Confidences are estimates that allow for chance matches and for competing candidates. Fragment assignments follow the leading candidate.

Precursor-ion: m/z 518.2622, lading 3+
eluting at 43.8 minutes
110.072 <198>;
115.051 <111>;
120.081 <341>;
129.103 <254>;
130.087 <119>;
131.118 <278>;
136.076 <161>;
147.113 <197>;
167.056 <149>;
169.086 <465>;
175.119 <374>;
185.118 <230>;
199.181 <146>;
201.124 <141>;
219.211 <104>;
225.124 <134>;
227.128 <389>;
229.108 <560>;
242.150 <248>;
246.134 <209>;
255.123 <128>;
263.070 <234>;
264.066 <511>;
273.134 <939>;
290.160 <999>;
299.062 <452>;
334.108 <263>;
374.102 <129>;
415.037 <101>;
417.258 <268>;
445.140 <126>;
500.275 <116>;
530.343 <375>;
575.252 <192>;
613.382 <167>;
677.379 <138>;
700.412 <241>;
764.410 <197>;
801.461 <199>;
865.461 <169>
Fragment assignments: 175.119 (y1), 417.258 (y2), 530.343 (y3), 677.379 (y4), 764.410 (y5), 865.461 (y6), 242.150 (b2), 575.252 (b5), 613.382 (y4-64), 700.412 (y5-64), 801.461 (y6-64), 225.124 (b2-17)
Call: LQM[Oxidation]DALTSM[Oxidation]IK[GG]R
Match confidence: fairly confident
Precursor error: -6.5 ppm
Matched intensity: 25%
Cleavages seen: 8 of 11
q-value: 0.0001
From protein: Unconventional myosin-XVIIIb (MYO18B, Q8IUG5)
Species: Homo sapiens
Precursor neutral mass: 1551.765 Da

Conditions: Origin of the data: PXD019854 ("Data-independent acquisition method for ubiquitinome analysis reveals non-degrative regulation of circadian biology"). The analysed material came from Homo sapiens. Sample conditions: strain: U2OS; material: cells; treatment: MG132 (proteasome inhibitor); dose: 10 µM; time: 4 h; medium: DMEM with 10% fetal bovine serum; extract: diGly (K-ε-GG) antibody enrichment; fraction: pool P1. Protease for the digest: trypsin. Which instrument and fragmentation? Q Exactive and HCD.